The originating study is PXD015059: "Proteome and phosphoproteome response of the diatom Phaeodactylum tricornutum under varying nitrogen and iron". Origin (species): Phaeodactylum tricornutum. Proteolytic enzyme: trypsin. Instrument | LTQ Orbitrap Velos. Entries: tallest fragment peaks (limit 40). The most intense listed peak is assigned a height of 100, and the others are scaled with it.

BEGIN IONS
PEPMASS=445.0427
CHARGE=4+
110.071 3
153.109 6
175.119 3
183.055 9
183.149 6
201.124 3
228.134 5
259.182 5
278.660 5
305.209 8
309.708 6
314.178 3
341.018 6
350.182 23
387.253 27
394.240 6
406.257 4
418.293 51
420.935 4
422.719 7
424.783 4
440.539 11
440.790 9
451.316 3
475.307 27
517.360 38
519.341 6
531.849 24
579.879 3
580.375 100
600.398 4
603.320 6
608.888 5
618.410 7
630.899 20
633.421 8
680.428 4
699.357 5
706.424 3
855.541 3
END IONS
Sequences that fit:
* (+304.21)-LVTPLTLQRK(+304.21) - 99%
Modified residues: an iTRAQ 8-plex tag on the N-terminus and an iTRAQ 8-plex tag on K10
Molecular formula: C67[13C]14H145N21[15N]2O20
Theoretical neutral mass: 1776.1447 Da
Matched intensity: 72%
Bond coverage: 7 of 9
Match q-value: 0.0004
Protein's organism: Phaeodactylum tricornutum
Peak identities:
201.124: internal VT
305.209: whole tag
387.253: y7^3
418.293: b1
420.935: y8^3
424.783: y4^2
440.539: prec-H2O^4
440.790: prec-NH3^4
451.316: y1
475.307: y5^2
517.360: b2
531.849: y6^2
580.375: y7^2
600.398: b3-H2O
618.410: b3
630.899: y8^2
680.428: y9^2